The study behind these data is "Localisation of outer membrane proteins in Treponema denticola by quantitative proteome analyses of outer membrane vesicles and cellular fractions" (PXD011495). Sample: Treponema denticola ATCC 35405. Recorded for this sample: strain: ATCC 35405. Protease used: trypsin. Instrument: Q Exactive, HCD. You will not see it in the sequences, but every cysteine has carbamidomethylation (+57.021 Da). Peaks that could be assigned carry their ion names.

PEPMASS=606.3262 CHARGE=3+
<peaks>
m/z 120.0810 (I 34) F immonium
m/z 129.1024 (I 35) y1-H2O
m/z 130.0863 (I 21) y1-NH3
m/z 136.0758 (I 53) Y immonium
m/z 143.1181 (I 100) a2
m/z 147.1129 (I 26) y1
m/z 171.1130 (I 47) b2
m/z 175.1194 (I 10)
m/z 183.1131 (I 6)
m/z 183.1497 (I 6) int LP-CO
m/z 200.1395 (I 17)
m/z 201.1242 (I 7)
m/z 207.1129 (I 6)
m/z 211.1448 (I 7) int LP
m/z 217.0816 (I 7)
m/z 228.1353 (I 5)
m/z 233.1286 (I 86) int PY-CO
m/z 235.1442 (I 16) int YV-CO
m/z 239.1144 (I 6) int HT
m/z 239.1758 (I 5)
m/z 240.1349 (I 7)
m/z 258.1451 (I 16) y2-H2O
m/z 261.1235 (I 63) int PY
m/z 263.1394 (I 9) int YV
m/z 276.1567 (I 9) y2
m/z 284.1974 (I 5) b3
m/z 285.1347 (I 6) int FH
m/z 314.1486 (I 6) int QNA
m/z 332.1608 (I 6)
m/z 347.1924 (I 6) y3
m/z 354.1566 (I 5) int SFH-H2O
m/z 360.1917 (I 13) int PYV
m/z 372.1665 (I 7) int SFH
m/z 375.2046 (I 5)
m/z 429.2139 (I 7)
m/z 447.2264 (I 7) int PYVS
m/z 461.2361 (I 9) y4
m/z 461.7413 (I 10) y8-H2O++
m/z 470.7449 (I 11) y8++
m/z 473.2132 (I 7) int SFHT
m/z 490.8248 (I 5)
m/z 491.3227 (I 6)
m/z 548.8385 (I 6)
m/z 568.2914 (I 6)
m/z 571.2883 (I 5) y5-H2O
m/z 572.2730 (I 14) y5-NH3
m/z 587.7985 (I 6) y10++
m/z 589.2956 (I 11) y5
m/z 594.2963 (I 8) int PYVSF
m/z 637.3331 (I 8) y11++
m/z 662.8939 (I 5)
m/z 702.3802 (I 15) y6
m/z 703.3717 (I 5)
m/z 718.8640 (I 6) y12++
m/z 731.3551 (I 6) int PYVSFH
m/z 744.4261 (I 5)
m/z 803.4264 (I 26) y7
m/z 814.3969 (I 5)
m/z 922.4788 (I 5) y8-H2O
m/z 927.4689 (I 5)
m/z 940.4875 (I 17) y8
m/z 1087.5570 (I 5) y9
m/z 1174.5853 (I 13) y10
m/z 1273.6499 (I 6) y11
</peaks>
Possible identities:
* GILPYVSFHTIQNAEK [99%]
Mods: none; Chemical formula: C84H129N21O24; Theoretical neutral mass: 1815.9519 Da; Share of listed intensity explained: 85%; Protein: Adenylate/guanylate cyclase catalytic domain protein (TDE_0401, Q73QP2); Species: Treponema denticola